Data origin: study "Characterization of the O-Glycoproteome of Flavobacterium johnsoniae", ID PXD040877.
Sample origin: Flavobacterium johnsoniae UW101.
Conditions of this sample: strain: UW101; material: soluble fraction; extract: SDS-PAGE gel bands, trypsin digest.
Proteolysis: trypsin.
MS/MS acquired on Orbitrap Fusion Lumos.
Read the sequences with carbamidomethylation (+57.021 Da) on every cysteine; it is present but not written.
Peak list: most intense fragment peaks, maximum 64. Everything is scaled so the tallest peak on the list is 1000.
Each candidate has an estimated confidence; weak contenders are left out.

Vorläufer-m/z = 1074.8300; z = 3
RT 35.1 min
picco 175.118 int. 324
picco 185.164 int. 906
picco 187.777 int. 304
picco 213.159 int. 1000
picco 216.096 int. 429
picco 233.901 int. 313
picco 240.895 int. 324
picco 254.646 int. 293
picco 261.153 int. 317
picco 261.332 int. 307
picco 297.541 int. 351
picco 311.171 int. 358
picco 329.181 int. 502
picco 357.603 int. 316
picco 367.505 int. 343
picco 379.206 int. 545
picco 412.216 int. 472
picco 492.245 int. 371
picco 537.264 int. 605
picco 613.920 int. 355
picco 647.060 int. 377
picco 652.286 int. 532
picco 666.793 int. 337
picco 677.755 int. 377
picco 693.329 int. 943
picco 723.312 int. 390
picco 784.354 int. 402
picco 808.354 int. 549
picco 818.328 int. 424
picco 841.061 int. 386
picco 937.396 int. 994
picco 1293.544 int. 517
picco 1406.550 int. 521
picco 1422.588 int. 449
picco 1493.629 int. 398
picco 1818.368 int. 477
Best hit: LVITNYPEGKGEWLEAENNQEDENAGFR, 90%
Elemental formula: C140H208N38O50
Error: -6.8 ppm
Backbone bonds with an ion: 9 of 27
Protein: Glutamine--tRNA ligase (Fjoh_1012, A5FL79)
Species: Flavobacterium johnsoniae
Precursor neutral mass: 3221.468 Da
Annotation: 175.12 [y1]; 379.21 [y3]; 693.33 [y6]; 808.35 [y7]; 937.40 [y8]; 1293.54 [y11]; 1422.59 [y12]; 1493.63 [y13]; 213.16 [b2]; 185.16 [a2]; 311.17 [internal-ITN-H2O]; 329.18 [internal-ITN]; 412.22 [internal-PEGK]; 492.25 [internal-ITNY]